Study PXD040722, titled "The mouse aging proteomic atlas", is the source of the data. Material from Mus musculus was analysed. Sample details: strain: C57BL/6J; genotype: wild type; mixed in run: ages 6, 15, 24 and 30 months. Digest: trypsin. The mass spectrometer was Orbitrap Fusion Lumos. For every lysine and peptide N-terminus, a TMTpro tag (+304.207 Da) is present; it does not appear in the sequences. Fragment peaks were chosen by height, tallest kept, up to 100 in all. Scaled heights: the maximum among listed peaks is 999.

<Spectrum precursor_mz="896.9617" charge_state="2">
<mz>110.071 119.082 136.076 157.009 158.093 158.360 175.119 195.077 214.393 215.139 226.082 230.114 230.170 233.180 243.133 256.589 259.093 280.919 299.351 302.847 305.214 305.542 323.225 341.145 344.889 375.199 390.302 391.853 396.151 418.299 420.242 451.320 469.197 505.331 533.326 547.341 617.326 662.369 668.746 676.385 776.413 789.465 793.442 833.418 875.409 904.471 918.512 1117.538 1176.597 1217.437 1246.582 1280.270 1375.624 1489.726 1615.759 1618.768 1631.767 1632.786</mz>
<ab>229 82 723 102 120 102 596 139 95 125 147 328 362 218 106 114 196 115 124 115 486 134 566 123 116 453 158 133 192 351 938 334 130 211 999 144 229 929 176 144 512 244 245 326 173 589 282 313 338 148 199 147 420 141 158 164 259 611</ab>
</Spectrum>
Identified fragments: 175.119 (y1 +R) | 375.199 (y3 +AE) | 617.326 (y5 +IE) | 875.409 (y7 +EE) | 1117.538 (y9 +LE) | 1246.582 (y10 +E) | 1375.624 (y11 +E) | 418.299 (b1 +I) | 547.341 (b2 +E) | 676.385 (b3 +E) | 789.465 (b4 +L) | 918.512 (b5 +E) | 1176.597 (b7 +EE) | 158.093 (y1-NH3) | 390.302 (a1) | 305.214 (cleaved tag)
Leading candidate: IEELEEEIEAER
Estimated probability: 50%
Close rivals: IEELEEELEAER, probability 50%
Observed mass: 1791.909 Da